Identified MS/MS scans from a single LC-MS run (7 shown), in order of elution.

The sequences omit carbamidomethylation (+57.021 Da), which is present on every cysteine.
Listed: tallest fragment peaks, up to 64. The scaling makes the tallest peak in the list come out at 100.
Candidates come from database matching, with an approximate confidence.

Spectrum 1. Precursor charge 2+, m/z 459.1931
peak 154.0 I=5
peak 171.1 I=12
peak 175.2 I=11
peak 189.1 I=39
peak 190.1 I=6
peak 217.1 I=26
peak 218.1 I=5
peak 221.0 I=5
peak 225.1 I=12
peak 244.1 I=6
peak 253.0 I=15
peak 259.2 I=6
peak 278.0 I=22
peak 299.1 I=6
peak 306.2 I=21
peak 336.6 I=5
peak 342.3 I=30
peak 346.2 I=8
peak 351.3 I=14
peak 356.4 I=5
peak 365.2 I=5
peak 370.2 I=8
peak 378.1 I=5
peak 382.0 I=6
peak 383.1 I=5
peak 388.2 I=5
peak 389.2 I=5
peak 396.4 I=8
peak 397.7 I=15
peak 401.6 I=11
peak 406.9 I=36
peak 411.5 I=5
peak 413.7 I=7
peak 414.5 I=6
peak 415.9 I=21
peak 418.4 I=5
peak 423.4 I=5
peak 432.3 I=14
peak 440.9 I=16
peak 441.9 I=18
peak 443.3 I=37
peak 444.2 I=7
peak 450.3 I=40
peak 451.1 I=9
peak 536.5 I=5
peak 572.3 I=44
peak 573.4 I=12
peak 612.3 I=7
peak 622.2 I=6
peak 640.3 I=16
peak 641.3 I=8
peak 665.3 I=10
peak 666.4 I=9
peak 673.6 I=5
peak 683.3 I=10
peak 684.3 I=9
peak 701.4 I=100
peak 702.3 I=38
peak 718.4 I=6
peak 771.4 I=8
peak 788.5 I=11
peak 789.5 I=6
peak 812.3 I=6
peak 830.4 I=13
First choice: SEEEHMR (confidence 99%)
Measured neutral mass: 916.372 Da; Stretches of unproven order: none
What each peak is: {"175.2": "y1", "306.2": "y2", "443.3": "y3", "572.3": "y4", "701.4": "y5", "351.3": "y5++", "830.4": "y6", "415.9": "y6++", "217.1": "b2", "346.2": "b3", "612.3": "b5", "683.3": "y5-H2O", "342.3": "y5-H2O++", "812.3": "y6-H2O", "406.9": "y6-H2O++", "189.1": "a2", "450.3": "parent-H2O++", "444.2": "y3 iso1", "573.4": "y4 iso1", "702.3": "y5 iso1"}

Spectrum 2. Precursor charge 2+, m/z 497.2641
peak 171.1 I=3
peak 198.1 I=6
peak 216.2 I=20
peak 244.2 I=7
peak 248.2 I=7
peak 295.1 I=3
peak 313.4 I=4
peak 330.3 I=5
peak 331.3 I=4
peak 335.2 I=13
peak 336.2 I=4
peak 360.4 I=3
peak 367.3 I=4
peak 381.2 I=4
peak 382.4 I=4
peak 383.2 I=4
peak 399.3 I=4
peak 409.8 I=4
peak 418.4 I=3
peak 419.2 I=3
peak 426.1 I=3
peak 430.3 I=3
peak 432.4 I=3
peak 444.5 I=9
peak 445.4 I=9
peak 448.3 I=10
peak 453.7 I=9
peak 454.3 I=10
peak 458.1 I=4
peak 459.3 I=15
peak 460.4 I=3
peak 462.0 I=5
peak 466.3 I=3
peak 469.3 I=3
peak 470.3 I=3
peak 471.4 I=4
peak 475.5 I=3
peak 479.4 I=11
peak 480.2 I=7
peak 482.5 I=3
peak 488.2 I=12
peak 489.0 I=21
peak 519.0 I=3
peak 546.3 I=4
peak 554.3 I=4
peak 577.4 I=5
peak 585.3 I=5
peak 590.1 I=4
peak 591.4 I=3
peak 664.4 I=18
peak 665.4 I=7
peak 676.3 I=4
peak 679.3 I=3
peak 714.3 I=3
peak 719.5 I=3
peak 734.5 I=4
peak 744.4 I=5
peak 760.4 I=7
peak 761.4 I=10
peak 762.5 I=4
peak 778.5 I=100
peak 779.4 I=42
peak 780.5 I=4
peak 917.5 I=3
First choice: SKNSEISTK (confidence 99%)
Measured neutral mass: 992.514 Da; Stretches of unproven order: T8-K9
What each peak is: {"248.2": "y2", "335.2": "y3", "448.3": "y4", "577.4": "y5", "664.4": "y6", "778.5": "y7", "453.7": "y8++", "216.2": "b2", "330.3": "b3", "546.3": "b5", "430.3": "y4-H2O", "760.4": "y7-H2O", "761.4": "y7-NH3", "198.1": "b2-H2O", "399.3": "b4-H2O", "488.2": "parent-H2O++", "665.4": "y6 iso1", "762.5": "y7-NH3 iso1", "779.4": "y7 iso1"}

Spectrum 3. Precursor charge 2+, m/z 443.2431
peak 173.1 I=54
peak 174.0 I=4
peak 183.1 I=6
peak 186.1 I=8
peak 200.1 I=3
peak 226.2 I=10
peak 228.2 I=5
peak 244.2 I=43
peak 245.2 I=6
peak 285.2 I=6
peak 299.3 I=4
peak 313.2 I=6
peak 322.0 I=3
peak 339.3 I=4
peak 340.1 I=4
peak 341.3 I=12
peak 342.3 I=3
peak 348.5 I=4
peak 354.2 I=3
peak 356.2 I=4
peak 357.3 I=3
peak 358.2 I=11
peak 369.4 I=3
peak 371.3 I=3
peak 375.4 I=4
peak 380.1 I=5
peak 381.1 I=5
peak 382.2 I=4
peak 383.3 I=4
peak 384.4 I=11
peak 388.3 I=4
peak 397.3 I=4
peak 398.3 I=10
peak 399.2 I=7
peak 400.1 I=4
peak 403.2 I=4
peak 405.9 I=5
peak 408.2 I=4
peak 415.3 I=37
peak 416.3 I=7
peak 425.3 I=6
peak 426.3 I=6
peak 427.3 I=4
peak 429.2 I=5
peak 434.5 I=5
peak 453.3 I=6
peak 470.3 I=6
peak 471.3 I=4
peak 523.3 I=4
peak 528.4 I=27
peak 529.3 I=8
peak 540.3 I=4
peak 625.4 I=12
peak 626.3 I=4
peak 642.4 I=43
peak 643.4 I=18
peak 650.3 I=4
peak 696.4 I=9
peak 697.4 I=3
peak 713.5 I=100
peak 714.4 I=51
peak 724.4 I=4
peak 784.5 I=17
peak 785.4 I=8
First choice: TAANLGNPK (confidence 99%)
Measured neutral mass: 884.472 Da; Stretches of unproven order: N4-L5, G6-K9
What each peak is: {"415.3": "y4", "642.4": "y6", "713.5": "y7", "784.5": "y8", "173.1": "b2", "398.3": "y4-NH3", "696.4": "y7-NH3", "453.3": "b5-H2O", "226.2": "b3-H2O or y2-H2O", "244.2": "y2 or b3", "341.3": "y3-NH3 or b4-NH3", "358.2": "y3 or b4", "528.4": "y5 or b6", "625.4": "y6-NH3 or b7-NH3", "416.3": "y4 iso1", "643.4": "y6 iso1", "697.4": "y7-NH3 iso1", "714.4": "y7 iso1", "785.4": "y8 iso1"}

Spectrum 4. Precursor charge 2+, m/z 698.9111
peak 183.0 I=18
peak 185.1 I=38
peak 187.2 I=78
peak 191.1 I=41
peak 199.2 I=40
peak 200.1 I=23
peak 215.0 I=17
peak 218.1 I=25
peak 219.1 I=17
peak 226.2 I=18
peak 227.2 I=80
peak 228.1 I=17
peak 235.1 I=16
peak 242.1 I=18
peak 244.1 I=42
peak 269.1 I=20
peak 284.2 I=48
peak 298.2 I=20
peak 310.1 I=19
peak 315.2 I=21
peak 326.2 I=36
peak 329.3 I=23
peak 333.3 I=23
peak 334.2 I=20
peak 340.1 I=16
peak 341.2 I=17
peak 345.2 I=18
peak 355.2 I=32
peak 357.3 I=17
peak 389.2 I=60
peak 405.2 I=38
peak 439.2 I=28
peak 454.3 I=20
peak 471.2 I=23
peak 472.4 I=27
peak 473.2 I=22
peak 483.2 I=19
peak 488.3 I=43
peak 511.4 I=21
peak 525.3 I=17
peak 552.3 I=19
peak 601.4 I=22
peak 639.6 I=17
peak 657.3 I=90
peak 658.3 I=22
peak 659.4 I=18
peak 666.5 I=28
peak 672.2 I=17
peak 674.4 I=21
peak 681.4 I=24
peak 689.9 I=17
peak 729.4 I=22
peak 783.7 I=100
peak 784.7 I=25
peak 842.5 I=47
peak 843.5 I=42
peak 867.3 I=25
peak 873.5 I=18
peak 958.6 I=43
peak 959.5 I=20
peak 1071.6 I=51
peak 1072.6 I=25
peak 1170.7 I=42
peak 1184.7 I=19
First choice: ILVLDNGAIVGQGK (confidence 99%)
Measured neutral mass: 1395.808 Da; Stretches of unproven order: G7-A8, G11-K14
What each peak is: {"389.2": "y4", "488.3": "y5", "601.4": "y6", "729.4": "y8", "843.5": "y9", "958.6": "y10", "1071.6": "y11", "1170.7": "y12", "227.2": "b2", "326.2": "b3", "439.2": "b4", "315.2": "y3-NH3", "471.2": "y5-NH3", "199.2": "a2", "298.2": "a3", "689.9": "parent-H2O++", "959.5": "y10 iso1", "1072.6": "y11 iso1"}

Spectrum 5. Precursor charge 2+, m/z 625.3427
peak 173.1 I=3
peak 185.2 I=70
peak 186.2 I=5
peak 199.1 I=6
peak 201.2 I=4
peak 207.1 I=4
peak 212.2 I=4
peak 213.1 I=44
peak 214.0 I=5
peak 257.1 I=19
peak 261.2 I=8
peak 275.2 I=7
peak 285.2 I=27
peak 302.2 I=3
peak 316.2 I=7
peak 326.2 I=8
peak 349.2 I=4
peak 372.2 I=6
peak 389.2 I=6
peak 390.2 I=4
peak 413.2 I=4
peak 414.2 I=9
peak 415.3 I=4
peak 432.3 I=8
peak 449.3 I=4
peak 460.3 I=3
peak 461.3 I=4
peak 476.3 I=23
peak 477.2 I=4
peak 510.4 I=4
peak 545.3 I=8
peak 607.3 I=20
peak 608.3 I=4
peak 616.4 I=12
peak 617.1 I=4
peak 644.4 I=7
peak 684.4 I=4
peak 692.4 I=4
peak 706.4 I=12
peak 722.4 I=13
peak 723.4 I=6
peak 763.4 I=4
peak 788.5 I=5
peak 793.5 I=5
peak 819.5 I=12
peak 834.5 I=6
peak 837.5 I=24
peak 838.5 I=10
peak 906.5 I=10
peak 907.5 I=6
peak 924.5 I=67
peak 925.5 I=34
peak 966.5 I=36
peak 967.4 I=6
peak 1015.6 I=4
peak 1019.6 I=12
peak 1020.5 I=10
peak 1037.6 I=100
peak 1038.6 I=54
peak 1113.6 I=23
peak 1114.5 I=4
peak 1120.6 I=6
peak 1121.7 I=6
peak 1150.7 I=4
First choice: VILSDVFSQGGK (confidence 99%)
Measured neutral mass: 1248.671 Da; Stretches of unproven order: V6-F7, G10-K12
What each peak is: {"261.2": "y3", "389.2": "y4", "476.3": "y5", "722.4": "y7", "837.5": "y8", "924.5": "y9", "1037.6": "y10", "1150.7": "y11", "213.1": "b2", "326.2": "b3", "413.2": "b4", "372.2": "y4-NH3", "819.5": "y8-H2O", "906.5": "y9-H2O", "1019.6": "y10-H2O", "185.2": "a2", "616.4": "parent-H2O++", "477.2": "y5 iso1", "723.4": "y7 iso1", "838.5": "y8 iso1", "907.5": "y9-H2O iso1", "925.5": "y9 iso1", "1038.6": "y10 iso1"}

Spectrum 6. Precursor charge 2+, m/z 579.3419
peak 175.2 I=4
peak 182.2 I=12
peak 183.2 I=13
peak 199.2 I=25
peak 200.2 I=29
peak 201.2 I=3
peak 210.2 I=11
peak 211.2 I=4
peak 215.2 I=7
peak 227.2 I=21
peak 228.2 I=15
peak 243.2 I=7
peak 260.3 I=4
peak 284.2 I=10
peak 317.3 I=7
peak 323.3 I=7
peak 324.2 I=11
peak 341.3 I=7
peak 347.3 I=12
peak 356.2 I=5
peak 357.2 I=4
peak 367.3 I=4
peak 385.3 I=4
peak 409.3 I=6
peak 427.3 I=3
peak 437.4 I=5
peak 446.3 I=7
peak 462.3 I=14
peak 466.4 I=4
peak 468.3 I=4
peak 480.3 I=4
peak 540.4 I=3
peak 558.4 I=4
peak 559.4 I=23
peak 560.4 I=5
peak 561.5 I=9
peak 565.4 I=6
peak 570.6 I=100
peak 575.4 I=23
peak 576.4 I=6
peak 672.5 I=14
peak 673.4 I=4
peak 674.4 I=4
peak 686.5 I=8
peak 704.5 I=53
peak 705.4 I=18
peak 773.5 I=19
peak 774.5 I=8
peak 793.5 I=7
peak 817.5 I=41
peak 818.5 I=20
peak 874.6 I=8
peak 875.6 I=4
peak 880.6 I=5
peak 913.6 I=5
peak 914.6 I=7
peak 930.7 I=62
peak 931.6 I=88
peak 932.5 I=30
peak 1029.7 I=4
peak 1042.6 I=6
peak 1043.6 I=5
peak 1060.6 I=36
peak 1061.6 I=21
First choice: QVLLEIDSLK (confidence 99%)
Measured neutral mass: 1156.669 Da; Stretches of unproven order: L9-K10
What each peak is: {"260.3": "y2", "347.3": "y3", "462.3": "y4", "575.4": "y5", "704.5": "y6", "817.5": "y7", "409.3": "y7++", "930.7": "y8", "1029.7": "y9", "228.2": "b2", "341.3": "b3", "243.2": "y2-NH3", "558.4": "y5-NH3", "686.5": "y6-H2O", "913.6": "y8-NH3", "210.2": "b2-H2O", "323.3": "b3-H2O", "324.2": "b3-NH3", "437.4": "b4-NH3", "565.4": "b5-H2O", "793.5": "b7-H2O", "880.6": "b8-H2O", "200.2": "a2", "570.6": "parent-H2O++", "576.4": "y5 iso1", "705.4": "y6 iso1", "818.5": "y7 iso1"}

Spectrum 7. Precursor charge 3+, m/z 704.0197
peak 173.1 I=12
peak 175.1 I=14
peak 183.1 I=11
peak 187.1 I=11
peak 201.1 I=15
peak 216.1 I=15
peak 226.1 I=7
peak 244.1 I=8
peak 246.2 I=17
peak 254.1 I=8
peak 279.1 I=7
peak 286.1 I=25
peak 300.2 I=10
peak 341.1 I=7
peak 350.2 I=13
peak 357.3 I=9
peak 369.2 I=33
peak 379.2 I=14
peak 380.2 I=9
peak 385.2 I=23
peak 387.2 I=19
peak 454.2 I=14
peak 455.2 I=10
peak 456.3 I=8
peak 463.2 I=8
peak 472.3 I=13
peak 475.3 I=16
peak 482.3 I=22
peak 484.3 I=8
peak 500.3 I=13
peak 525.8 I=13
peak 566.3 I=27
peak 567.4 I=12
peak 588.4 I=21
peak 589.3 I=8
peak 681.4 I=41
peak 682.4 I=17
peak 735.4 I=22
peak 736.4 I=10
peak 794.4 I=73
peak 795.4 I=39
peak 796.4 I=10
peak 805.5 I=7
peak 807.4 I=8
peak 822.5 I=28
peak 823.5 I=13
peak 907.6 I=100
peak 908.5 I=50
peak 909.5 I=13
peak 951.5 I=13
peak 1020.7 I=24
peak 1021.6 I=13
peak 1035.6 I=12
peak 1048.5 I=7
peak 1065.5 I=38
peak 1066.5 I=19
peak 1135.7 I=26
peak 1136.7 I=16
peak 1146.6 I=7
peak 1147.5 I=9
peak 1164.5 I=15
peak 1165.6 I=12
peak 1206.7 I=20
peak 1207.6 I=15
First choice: ADVVVYDALVNESFLNDAR (confidence 99%)
Measured neutral mass: 2109.037 Da; Stretches of unproven order: A1-D2, Y6-L9, N16-D17
What each peak is: {"175.1": "y1", "246.2": "y2", "475.3": "y4", "588.4": "y5", "735.4": "y6", "822.5": "y7", "951.5": "y8", "1065.5": "y9", "1164.5": "y10", "187.1": "b2", "286.1": "b3", "385.2": "b4", "484.3": "b5", "1048.5": "y9-NH3", "1146.6": "y10-H2O", "1147.5": "y10-NH3", "357.3": "a4", "589.3": "y5 iso1", "736.4": "y6 iso1", "823.5": "y7 iso1", "1066.5": "y9 iso1", "1165.6": "y10 iso1"}

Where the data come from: The sample: organism: enrichment culture (Acetobacterium wieringae and Comamonas sp.); material: cells; medium: H2/bicarbonate minimal medium; treatment: isoprene; time: 10 days. Enzyme used for proteolysis: trypsin. Measured on Orbitrap Fusion Lumos (HCD). Fragments were measured at unit resolution, so match them within 0.5 m/z.